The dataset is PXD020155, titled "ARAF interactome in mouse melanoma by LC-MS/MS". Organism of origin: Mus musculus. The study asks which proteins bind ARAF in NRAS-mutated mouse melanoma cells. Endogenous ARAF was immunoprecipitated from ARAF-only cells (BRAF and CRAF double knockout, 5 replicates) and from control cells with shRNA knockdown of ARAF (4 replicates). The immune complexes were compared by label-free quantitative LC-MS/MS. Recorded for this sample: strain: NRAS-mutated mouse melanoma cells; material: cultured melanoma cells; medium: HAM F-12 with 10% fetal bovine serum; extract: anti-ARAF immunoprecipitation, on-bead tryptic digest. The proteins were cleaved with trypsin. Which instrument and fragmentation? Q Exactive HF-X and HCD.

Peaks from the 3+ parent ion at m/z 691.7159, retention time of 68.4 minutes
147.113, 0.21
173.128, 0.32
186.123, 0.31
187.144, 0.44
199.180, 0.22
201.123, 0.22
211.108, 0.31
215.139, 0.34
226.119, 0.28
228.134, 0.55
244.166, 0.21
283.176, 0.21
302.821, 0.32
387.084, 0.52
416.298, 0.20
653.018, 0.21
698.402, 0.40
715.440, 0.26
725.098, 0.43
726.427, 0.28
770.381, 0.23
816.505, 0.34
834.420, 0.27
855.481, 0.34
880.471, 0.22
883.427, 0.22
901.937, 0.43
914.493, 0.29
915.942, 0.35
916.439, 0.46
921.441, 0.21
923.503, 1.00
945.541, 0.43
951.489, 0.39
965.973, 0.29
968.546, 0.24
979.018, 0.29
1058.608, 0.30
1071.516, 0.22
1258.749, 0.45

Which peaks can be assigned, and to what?
y16 2+ = 923.503, b2 = 228.134, y11 = 1258.749, y8 = 945.541, y12 2+ = 698.402, y7 = 816.505, b2-NH3 = 211.108, y9 = 1058.608, y16-H2O 2+ = 914.493, y17-NH3 2+ = 979.018, y6 = 715.440, y1 = 147.113, y3 = 416.298

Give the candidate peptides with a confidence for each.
{"VQSSYLHSLLETGELLRK": "almost certain"}

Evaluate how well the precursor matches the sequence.
Calculated m/z: 691.7161; error: -0.4 ppm.